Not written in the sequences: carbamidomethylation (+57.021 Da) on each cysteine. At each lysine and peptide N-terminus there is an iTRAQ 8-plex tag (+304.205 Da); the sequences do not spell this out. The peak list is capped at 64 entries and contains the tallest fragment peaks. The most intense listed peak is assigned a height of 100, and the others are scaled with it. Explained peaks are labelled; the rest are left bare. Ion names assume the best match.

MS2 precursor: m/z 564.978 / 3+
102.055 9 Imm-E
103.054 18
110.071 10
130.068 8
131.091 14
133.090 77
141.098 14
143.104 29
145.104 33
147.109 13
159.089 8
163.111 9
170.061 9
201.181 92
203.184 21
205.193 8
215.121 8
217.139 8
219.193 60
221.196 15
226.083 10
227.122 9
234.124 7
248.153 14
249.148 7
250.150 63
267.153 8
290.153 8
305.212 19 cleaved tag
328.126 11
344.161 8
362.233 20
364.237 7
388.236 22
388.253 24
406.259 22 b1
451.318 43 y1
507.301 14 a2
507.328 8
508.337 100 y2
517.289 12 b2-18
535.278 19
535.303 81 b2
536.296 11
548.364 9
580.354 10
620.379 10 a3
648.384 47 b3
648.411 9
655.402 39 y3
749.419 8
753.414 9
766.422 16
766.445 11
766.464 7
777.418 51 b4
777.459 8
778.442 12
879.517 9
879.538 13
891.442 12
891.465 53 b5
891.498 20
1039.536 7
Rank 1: TELENFFGK
Reliability: 0.99
Molecular formula: C64[13C]14H121N17[15N]2O22
Calculated mass: 1691.9344 Da
Share of listed intensity explained: 36%
Bond coverage: 8 of 8
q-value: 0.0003
Order not fixed by the main ion series: none

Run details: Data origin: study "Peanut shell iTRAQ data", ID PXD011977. Organism(s): Arachis hypogaea. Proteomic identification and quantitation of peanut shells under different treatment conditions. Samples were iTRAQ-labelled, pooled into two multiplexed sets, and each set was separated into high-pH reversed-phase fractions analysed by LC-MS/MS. Sample conditions: run type: fraction series; material: shell; extract: high-pH reversed-phase peptide fraction; itraq channels: mixed treatment conditions. Proteins were digested with trypsin. Spectrometer: TripleTOF 5600.